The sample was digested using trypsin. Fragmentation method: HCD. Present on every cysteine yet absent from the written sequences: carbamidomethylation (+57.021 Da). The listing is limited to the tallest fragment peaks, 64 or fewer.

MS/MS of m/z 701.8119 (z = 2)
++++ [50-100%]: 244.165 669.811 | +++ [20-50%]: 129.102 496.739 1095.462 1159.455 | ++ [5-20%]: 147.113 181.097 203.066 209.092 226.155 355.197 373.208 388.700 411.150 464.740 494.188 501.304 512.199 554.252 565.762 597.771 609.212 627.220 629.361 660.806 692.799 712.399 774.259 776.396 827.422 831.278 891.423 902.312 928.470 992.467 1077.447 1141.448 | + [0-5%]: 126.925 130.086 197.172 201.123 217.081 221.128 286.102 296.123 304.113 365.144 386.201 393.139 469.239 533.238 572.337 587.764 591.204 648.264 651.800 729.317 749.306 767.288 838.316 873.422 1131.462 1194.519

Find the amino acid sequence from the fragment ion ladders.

From precursor m/z 701.8119 and charge 2+, the neutral mass comes to 1401.609 Da.

From a start of water plus a proton (19.018), the y ions read from the C-terminal end:
y1 147.113: +128.095 = K
y2 244.165: +97.052 = P
y3 373.208: +129.043 = E
y4 501.304: +128.096 = K
y5 572.337: +71.033 = A
y6 629.361: +57.024 = G
y7 776.396: +147.035 = M(+15.99)
y8 891.423: +115.027 = D
y9 992.467: +101.044 = T
y11 1194.519: +202.052 = a gap (could be D + S, in either order)
Whole peptide (MH+) minus the last y ion: 208.10 = a gap (could be A + H, in either order)

Beginning at a proton (1.007), read the b ions from the N-terminus:
b2 209.092: +208.085 = a gap (could be A + H, in either order)
b3 296.123: +87.031 = S
b4 411.150: +115.027 = D
b5 512.199: +101.049 = T
b6 627.220: +115.021 = D
b7 774.259: +147.039 = M(+15.99)
b8 831.278: +57.019 = G
b9 902.312: +71.034 = A
b11 1159.455: +257.143 = a gap (could be E + K, or R + T, in either order)
The gap from the last b ion to the whole peptide (MH+, less water) is 225.15, which corresponds to a gap (could be K + P, in either order)

These steps get as far as (208.085 Da)SDTDM(ox)GAKEPK, leaving the gaps open.

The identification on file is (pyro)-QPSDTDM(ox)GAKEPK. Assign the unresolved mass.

208.085 Da is (pyro)-QP, whose residues add up to 208.085.
Total: 1401.608 Da calculated, 1401.609 Da from the precursor.

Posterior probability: 99%
Explained peaks: 147.11 (y(1)+) | 244.17 (y(2)+) | 373.21 (y(3)+) | 501.30 (y(4)+) | 572.34 (y(5)+) | 629.36 (y(6)+) | 776.40 (y(7)+) | 388.70 (y(7)++) | 891.42 (y(8)+) | 992.47 (y(9)+) | 496.74 (y(9)++) | 554.25 (y(10)++) | 1194.52 (y(11)+) | 597.77 (y(11)++) | 209.09 (b(2)+) | 296.12 (b(3)+) | 411.15 (b(4)+) | 512.20 (b(5)+) | 627.22 (b(6)+) | 774.26 (b(7)+) | 831.28 (b(8)+) | 902.31 (b(9)+) | 1159.46 (b(11)+) | 129.10 (y(1)-H2O+) | 130.09 (y(1)-NH3+) | 226.16 (y(2)-H2O+) | 355.20 (y(3)-H2O+) | 712.40 (y(7)-CH4SO+) | 827.42 (y(8)-CH4SO+) | 928.47 (y(9)-CH4SO+) | 464.74 (y(9)-CH4SO++) | 393.14 (b(4)-H2O+) | 494.19 (b(5)-H2O+) | 609.21 (b(6)-H2O+) | 767.29 (b(8)-CH4SO+) | 838.32 (b(9)-CH4SO+) | 1095.46 (b(11)-CH4SO+) | 1141.45 (b(11)-H2O+) | 181.10 (a(2)+) | 1131.46 (a(11)+) | 669.81 (precursor-CH4SO++) | 692.80 (precursor-H2O++) | 203.07 (internal SD) | 217.08 (internal DT) | 286.10 (internal SDT-H2O) | 304.11 (internal SDT) | 386.20 (internal GAKE)